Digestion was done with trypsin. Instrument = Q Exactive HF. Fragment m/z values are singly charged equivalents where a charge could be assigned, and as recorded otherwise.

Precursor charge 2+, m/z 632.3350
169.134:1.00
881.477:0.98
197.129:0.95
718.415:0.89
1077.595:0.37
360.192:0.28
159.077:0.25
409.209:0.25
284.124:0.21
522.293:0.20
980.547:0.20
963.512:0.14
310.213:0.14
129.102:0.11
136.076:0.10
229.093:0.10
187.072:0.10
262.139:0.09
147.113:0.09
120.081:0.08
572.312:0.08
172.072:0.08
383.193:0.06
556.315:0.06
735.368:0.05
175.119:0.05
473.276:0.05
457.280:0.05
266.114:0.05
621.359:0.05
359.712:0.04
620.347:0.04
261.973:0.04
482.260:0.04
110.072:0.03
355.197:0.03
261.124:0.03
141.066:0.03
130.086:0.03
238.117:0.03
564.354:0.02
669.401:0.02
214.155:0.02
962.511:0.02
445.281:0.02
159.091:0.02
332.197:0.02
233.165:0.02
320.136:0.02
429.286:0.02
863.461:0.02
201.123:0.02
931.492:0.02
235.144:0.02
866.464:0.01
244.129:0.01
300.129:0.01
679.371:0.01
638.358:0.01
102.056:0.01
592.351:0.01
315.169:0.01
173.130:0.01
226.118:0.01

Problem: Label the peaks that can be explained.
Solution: y1 +K 147.113; y2 +D 262.139; y3 +F 409.209; y4 +I 522.293; y5 +V 621.359; y6 +P 718.415; y6 2+ 359.712; y7 +Y 881.477; y8 +V 980.547; y9 +P 1077.595; b2 +DA 187.072; b3 +P 284.124; b4 +V 383.193; y1-H2O 129.102; y1-NH3 130.086; y2-H2O 244.129; y7-H2O 863.461; y8-NH3 963.512; y8-NH3 2+ 482.260; b3-H2O 266.114; a2 159.077; a4 355.197; internal PV-CO 169.134; internal PV 197.129; internal YP 261.124; internal PVI 310.213; internal PVY 360.192; internal PVIF 457.280; internal YPVI 473.276; internal PVYPV 556.315; internal PVIFD 572.312; internal PVYPVI 669.401; immonium F 120.081; immonium Y 136.076

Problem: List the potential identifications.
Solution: DAPVYPVIFDK
Confidence: 99%
Other possibilities: -

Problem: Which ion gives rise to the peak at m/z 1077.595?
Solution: mz=1077.595; ion=y9; description=the last 9 residues (PVYPVIFDK), charge 1+

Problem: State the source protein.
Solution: Phenylalanine--tRNA ligase beta subunit (BJF96_g4545, A0A2J8E414), residues 210 to 220.

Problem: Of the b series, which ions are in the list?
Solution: b2, b3 and b4.

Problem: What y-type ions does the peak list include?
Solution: y1, y2, y3, y4, y5, y6, y7, y8 and y9.